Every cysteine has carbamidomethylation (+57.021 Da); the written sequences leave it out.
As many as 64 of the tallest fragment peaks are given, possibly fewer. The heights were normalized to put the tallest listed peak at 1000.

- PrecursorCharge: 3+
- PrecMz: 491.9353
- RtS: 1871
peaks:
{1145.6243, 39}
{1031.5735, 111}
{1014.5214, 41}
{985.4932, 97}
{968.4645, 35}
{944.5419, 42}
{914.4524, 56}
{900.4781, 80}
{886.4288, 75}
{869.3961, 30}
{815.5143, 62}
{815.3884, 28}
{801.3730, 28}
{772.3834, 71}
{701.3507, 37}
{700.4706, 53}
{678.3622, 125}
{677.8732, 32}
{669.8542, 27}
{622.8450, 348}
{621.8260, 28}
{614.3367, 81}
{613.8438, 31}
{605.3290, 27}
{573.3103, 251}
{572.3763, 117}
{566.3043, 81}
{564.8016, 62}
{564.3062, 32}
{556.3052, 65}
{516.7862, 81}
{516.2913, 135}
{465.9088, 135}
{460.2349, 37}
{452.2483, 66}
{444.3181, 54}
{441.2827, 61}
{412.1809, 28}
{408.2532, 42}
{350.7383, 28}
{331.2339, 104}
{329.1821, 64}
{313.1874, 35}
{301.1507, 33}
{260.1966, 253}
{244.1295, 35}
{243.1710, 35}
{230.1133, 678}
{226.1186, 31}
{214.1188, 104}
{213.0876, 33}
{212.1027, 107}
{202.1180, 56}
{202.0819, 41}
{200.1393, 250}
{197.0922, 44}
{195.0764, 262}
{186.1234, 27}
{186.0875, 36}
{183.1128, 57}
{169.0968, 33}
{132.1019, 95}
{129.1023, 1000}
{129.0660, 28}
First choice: TQVNSEDKGALAKL [high]
Modified residues: none
Monoisotopic mass: 1472.7835 Da
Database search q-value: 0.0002
From protein: Large ribosomal subunit protein eL8 (RPL7A, P62424)
Organism: Homo sapiens
Precursor neutral mass: 1472.784 Da
Stretches of unproven order: T1-Q2, G9-A10
Fragment annotation:
ion	m/z
int(GA)	129.07
y1	132.10
int(KG)	186.12
int(AK)	200.14
int(NS)	202.08
a2	202.12
b2-H2O	212.10
b2-NH3	213.09
int(VN)	214.12
b2	230.11
y2-NH3	243.17
int(DK)	244.13
y2	260.20
int(VNS)	301.15
int(GALA)	313.19
b3	329.18
y3	331.23
y7^2	350.74
y8^2	408.25
y4	444.32
y10^2	516.29
y11-H2O^2	564.31
y11-NH3^2	564.80
y6	572.38
y11^2	573.31
y12-H2O^2	613.84
y12-NH3^2	614.34
y12^2	622.85
y13-H2O^2	677.87
y13-NH3^2	678.36
y7	700.47
y9	944.54
y10	1031.57
y11	1145.62

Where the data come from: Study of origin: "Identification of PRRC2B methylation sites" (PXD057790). The analysed material came from Homo sapiens. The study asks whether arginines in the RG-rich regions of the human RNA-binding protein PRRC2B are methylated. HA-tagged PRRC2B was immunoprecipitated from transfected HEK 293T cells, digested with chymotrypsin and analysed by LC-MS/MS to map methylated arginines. The sample: strain: HEK 293T; extract: chymotrypsin digest. Digested with chymotrypsin. The mass spectrometer used was Q Exactive, with HCD as the fragmentation method.